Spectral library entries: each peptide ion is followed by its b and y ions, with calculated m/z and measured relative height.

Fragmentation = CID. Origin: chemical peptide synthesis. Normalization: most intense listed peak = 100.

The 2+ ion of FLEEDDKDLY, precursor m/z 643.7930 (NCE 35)
[634.272 100] "b5+"
[1105.505 53] "b9+"
[553.256 35] "b9++"
[1026.426 17] "y8+"
[992.421 12] "b8+"
[897.384 11] "y7+"
[261.160 8] "b2+"
[570.259 7] "y9++"
[513.717 7] "y8++"
[538.287 7] "y4+"
[295.165 5] "y2+"
[182.081 5] "y1+"
[653.314 4] "y5+"
[768.341 4] "y6+"
[519.245 4] "b4+"
[749.299 3] "b6+"
[410.192 1] "y3+"
[390.202 1] "b3+"
[327.161 1] "y5++"

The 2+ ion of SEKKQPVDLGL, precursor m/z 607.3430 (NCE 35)
[499.306 100] "y9++"
[513.285 63] "b9++"
[456.743 54] "b8++"
[912.479 50] "b8+"
[797.452 39] "b7+"
[541.796 33] "b10++"
[869.509 28] "y8+"
[613.356 25] "y6+"
[473.272 21] "b4+"
[601.330 20] "b5+"
[302.207 18] "y3+"
[399.229 16] "b7++"
[741.414 14] "y7+"
[997.604 11] "y9+"
[417.234 9] "y4+"
[189.123 9] "y2+"
[217.082 7] "b2+"
[345.177 5] "b3+"
[1025.563 3] "b9+"
[698.383 3] "b6+"
[563.827 2] "y10++"
[516.303 2] "y5+"
[1082.584 1] "b10+"
[349.695 1] "b6++"
[435.258 1] "y8++"
[301.169 1] "b5++"
[1126.647 1] "y10+"

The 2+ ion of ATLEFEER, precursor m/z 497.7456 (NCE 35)
[411.703 100] "y6++"
[580.273 96] "y4+"
[822.399 90] "y6+"
[709.315 88] "y5+"
[415.219 34] "b4+"
[433.204 29] "y3+"
[462.227 18] "y7++"
[173.092 17] "b2+"
[304.162 16] "y2+"
[691.330 12] "b6+"
[562.287 11] "b5+"
[286.176 5] "b3+"
[175.119 4] "y1+"
[820.372 4] "b7+"
[923.447 1] "y7+"
[355.161 1] "y5++"
[290.640 1] "y4++"

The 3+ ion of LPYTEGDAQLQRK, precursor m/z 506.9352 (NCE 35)
[703.357 100] "y12++"
[654.831 78] "y11++"
[573.299 43] "y10++"
[372.230 34] "y6++"
[776.346 10] "b7+"
[522.775 9] "y9++"
[431.272 9] "y3+"
[458.254 8] "y8++"
[211.144 7] "b2+"
[544.357 4] "y4+"
[374.207 3] "b3+"
[743.452 2] "y6+"
[604.298 1] "b5+"
[475.255 1] "b4+"
[686.846 1] "b12++"
[975.442 1] "b9+"
[336.711 1] "y5++"
[847.383 1] "b8+"
[429.743 1] "y7++"
[303.214 1] "y2+"
[661.319 1] "b6+"
[672.415 1] "y5+"
[272.682 1] "y4++"
[915.501 1] "y8+"
[216.140 1] "y3++"
[147.113 1] "y1+"
[858.479 1] "y7+"
[1044.543 1] "y9+"
[1088.526 1] "b10+"
[152.111 1] "y2++"

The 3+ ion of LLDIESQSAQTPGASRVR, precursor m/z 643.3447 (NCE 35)
[851.429 100] "y16++"
[737.374 33] "y14++"
[672.853 23] "y13++"
[793.916 16] "y15++"
[342.202 9] "b3+"
[565.307 7] "y11++"
[629.337 6] "y12++"
[907.971 5] "y17++"
[227.175 5] "b2+"
[521.791 4] "y10++"
[584.329 3] "b5+"
[455.286 3] "b4+"
[422.243 2] "y8++"
[371.720 2] "y7++"
[843.480 2] "y8+"
[799.420 1] "b7+"
[486.273 1] "y9++"
[671.361 1] "b6+"
[886.452 1] "b8+"
[1085.547 1] "b10+"
[957.489 1] "b9+"
[1186.595 1] "b11+"
[877.458 1] "b17++"
[742.432 1] "y7+"
[1042.575 1] "y10+"
[588.358 1] "y5+"
[971.538 1] "y9+"
[274.187 1] "y2+"
[1411.706 1] "b14+"
[259.164 1] "y4++"
[215.648 1] "y3++"
[517.320 1] "y4+"

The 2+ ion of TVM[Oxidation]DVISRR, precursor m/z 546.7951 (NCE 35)
[315.706 100] "y5++"
[630.405 32] "y5+"
[175.119 17] "y1+"
[463.186 14] "b4+"
[918.471 14] "b8+"
[373.219 11] "y6++"
[446.737 11] "y7++"
[531.336 11] "y4+"
[201.123 9] "b2+"
[418.252 7] "y3+"
[496.271 6] "y8++"
[745.432 3] "y6+"
[331.220 3] "y2+"
[459.739 3] "b8++"
[348.159 2] "b3+"
[562.254 2] "b5+"
[675.338 2] "b6+"
[892.467 2] "y7+"
[266.172 2] "y4++"
[762.370 1] "b7+"
[991.535 1] "y8+"

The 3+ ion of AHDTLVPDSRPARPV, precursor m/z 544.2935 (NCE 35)
[391.735 100] "y7++"
[711.889 40] "y13++"
[849.410 12] "b8+"
[654.375 12] "y12++"
[637.330 10] "b6+"
[497.775 7] "y9++"
[603.851 7] "y11++"
[209.103 7] "b2+"
[324.130 3] "b3+"
[425.178 1] "b4+"
[425.209 1] "b8++"
[539.330 1] "y5+"
[782.463 1] "y7+"
[538.262 1] "b5+"
[215.139 1] "y2+"
[449.249 1] "y8++"
[708.871 1] "b13++"
[270.169 1] "y5++"
[780.418 1] "y14++"
[547.309 1] "y10++"
[442.277 1] "y4+"
[994.543 1] "y9+"
[371.240 1] "y3+"
[734.383 1] "b7+"
[348.219 1] "y6++"
[213.093 1] "b4++"
[757.397 1] "b14++"
[595.302 1] "b11++"
[186.124 1] "y3++"
[319.169 1] "b6++"
[695.431 1] "y6+"
[1093.611 1] "y10+"
[936.442 1] "b9+"
[897.490 1] "y8+"

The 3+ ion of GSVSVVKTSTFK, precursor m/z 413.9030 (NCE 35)
[548.324 100] "y10++"
[498.790 56] "y9++"
[395.229 9] "y3+"
[455.274 9] "y8++"
[405.740 6] "y7++"
[145.061 5] "b2+"
[583.309 4] "y5+"
[329.200 3] "b7++"
[356.205 2] "y6++"
[331.161 1] "b4+"
[244.129 1] "b3+"
[482.261 1] "y4+"
[529.298 1] "b6+"
[147.113 1] "y1+"
[473.764 1] "b10++"
[198.118 1] "y3++"
[292.158 1] "y5++"
[430.230 1] "b5+"
[379.724 1] "b8++"
[591.840 1] "y11++"
[547.298 1] "b11++"
[294.181 1] "y2+"
[241.634 1] "y4++"
[810.472 1] "y7+"
[758.441 1] "b8+"
[657.393 1] "b7+"
[711.404 1] "y6+"
[423.240 1] "b9++"
[909.540 1] "y8+"
[946.520 1] "b10+"
[996.572 1] "y9+"